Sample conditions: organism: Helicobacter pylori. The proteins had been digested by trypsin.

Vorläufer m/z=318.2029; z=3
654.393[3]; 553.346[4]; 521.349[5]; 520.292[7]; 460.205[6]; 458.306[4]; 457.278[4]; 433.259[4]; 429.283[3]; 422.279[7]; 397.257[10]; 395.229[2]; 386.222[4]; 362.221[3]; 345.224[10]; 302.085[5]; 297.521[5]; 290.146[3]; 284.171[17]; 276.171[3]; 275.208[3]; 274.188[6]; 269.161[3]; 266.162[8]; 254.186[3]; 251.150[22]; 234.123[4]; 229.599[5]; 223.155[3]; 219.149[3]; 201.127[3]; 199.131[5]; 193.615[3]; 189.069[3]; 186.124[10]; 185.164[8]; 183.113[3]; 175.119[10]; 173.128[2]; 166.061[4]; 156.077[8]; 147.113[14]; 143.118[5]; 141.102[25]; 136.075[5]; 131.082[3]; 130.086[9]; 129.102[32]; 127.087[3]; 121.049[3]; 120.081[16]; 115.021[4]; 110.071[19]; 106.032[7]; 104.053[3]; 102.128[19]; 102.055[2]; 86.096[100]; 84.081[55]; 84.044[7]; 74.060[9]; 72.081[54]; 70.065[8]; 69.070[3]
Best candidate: (+57.02)-KITGVLHK
Confidence in the match: 65%
Other candidates: K(+57.02)ITGVLHK 25%
Same sequence; the site is what is uncertain.
From protein: Protein RecA (recA, P42445)
Neutral mass: 951.587 Da
Annotation under the best match:
147.11  y1
74.06  y1^2
284.17  y2
397.26  y3
199.13  y3^2
553.35  y5
654.39  y6
186.12  b1
457.28  b4
129.10  y1-H2O
130.09  y1-NH3
266.16  y2-H2O
141.10  b2-H2O^2
429.28  a4
223.16  int LH-CO
251.15  int LH
72.08  imm. V
84.08  imm. K-NH3
86.10  imm. L/I
110.07  imm. H